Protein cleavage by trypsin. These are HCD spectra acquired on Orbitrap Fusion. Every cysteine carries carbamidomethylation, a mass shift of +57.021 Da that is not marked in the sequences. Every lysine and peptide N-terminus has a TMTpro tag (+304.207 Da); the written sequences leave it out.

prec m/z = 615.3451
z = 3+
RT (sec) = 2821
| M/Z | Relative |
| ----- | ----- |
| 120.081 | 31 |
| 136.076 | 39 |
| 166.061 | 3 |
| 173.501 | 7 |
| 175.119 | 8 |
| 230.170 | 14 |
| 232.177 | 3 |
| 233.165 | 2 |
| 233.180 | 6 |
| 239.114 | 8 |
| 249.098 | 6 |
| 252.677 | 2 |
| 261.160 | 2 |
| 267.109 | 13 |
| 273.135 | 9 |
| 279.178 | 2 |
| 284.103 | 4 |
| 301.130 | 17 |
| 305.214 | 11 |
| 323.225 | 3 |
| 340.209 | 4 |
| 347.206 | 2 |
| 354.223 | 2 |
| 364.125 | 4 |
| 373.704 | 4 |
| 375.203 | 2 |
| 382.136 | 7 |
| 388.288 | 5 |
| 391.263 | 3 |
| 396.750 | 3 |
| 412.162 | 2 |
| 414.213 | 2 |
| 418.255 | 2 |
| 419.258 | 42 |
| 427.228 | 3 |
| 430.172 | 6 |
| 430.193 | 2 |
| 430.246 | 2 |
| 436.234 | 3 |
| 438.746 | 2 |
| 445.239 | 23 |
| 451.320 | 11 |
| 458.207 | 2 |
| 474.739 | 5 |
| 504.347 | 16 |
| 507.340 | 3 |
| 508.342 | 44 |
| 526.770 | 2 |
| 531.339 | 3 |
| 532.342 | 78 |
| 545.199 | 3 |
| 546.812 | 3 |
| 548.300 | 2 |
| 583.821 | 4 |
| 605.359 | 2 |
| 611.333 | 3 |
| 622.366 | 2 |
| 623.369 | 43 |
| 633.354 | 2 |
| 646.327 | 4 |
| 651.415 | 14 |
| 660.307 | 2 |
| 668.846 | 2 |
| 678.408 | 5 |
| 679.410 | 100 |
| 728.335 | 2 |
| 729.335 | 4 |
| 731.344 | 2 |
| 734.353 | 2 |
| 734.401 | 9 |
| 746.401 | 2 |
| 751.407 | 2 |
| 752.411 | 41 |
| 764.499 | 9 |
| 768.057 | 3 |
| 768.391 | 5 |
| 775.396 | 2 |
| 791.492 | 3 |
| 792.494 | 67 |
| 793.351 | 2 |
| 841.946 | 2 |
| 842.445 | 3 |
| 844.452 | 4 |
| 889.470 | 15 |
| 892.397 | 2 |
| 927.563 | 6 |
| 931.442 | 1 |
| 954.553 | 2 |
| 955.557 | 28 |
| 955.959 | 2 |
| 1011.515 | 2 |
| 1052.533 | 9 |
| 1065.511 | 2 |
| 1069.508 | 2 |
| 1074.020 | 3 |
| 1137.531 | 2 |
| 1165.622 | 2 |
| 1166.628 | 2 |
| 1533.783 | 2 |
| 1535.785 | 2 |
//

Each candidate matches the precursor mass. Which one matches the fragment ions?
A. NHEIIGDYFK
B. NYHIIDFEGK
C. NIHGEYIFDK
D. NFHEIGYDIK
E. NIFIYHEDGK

Answer: E (NIFIYHEDGK). Series b and y, matched ions: 3 for A, 4 for B, 3 for C, 2 for D and 17 for E.

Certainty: 99%
Ions assigned:
imm F 120.081
imm Y 136.076
IF-CO internal 233.165
HE-CO internal 239.114
HE-H2O internal 249.098
IF internal 261.160
HE internal 267.109
YH-CO internal 273.135
YH internal 301.130
intact tag 305.214
HED-H2O internal 364.125
HED internal 382.136
a1 391.263
YHE-H2O internal 412.162
IYH internal 414.213
b1 419.258
YHE internal 430.172
y5-H2O 2+ 436.234
y5 2+ 445.239
y1 451.320
a2 504.347
y2 508.342
y6 2+ 526.770
b2 532.342
YHED internal 545.199
b6 2+ 546.812
y3-H2O 605.359
b7 2+ 611.333
y3 623.369
a3 651.415
b8 2+ 668.846
b3 679.410
y4-H2O 734.401
y4 752.411
a4 764.499
b4 792.494
y5 889.470
a5 927.563
b5 955.557
y6 1052.533
y7 1165.622
y7 M+1 1166.628